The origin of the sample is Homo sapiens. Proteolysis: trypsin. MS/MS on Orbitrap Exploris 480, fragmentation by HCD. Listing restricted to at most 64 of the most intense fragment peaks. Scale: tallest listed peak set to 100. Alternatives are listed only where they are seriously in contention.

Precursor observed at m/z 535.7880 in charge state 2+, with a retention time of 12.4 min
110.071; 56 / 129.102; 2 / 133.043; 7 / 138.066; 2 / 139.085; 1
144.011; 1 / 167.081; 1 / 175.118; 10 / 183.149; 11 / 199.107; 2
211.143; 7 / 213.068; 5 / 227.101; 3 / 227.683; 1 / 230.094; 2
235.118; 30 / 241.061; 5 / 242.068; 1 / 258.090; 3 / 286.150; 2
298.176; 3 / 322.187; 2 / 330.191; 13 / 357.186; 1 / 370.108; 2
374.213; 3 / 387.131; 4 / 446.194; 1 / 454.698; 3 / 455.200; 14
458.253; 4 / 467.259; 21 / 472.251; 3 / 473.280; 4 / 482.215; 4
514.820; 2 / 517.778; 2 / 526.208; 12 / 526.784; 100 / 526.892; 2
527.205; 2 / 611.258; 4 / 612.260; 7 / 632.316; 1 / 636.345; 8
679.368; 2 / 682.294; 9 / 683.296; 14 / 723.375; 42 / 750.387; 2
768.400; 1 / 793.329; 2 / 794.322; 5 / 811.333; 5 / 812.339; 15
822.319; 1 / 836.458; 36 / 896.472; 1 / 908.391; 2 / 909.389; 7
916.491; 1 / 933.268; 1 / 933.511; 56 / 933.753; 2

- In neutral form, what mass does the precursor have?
  The neutral mass is 1069.561 Da, from (m/z − 1.00728) × 2.

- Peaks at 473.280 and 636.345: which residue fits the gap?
  The gap is 163.065, which matches tyrosine (Y), residue mass 163.063.

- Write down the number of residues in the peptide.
  Its length is 9 residues.

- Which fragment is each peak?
  526.78 = precursor-H2O^2+ | 110.07 = imm. H | 933.51 = y8 | 723.38 = y6 | 836.46 = y7 | 235.12 = b2 | 467.26 = y8^2+ | 330.19 = b3-H2O | 183.15 = internal PL-CO | 175.12 = y1 | 636.35 = y5 | 211.14 = internal PL | 458.25 = y8-H2O^2+ | 473.28 = y4 | 374.21 = y3 | 298.18 = internal PLS | 750.39 = b7-H2O | 286.15 = y2-NH3 | 916.49 = y8-NH3 | 357.19 = y3-NH3 | 768.40 = b7

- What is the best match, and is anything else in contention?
  HPLSYVAQR - very strong

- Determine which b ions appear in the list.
  b2 and b7.

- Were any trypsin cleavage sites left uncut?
  No missed cleavages.